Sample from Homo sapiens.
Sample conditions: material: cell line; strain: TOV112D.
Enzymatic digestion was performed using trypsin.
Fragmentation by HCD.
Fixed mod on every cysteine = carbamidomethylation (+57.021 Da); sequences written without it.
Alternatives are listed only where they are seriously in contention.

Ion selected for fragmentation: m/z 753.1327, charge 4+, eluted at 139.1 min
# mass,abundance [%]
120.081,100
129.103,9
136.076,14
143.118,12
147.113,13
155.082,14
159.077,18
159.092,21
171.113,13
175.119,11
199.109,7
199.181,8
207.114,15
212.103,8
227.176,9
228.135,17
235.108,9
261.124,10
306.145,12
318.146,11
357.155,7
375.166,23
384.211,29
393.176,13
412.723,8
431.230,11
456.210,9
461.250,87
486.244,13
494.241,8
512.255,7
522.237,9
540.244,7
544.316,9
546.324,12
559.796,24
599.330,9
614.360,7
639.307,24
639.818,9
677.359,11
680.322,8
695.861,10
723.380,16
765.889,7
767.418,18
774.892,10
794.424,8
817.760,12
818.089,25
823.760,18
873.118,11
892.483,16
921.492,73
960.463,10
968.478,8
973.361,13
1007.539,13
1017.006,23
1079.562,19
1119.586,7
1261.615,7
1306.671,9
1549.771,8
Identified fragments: y1 = 175.119; y4 = 486.244; y5 = 599.330; y7 = 767.418; y7++ = 384.211; y8++ = 412.723; y9 = 921.492; y9++ = 461.250; y11 = 1079.562; y19++ = 1007.539; y23+++ = 823.760; b2 = 159.077; b3 = 306.145; b4 = 393.176; b5 = 540.244; b4-H2O = 375.166; b5-H2O = 522.237; a5 = 512.255; internal LG-CO = 143.118; internal PG = 155.082; internal LG = 171.113; internal PT = 199.109; internal FS-CO = 207.114; internal NL = 228.135; internal FS = 235.108; internal PTQE = 456.210; imm. F = 120.081
Possible sequences:
1. TGFSFPTQEPRPQTQNLGTPGPALSHSR as its M+1 isotope (probable, 90%)
Formula: C131H202N40O42 | Calculated monoisotopic mass: 3007.4900 Da | Share of listed intensity explained: 57% | Bond coverage: 12 of 27 | Source protein: Vinexin (SORBS3, O60504) | Protein positions: 567-594 | Organism: Homo sapiens | Precursor neutral mass: 3008.502 Da (M+1 peak)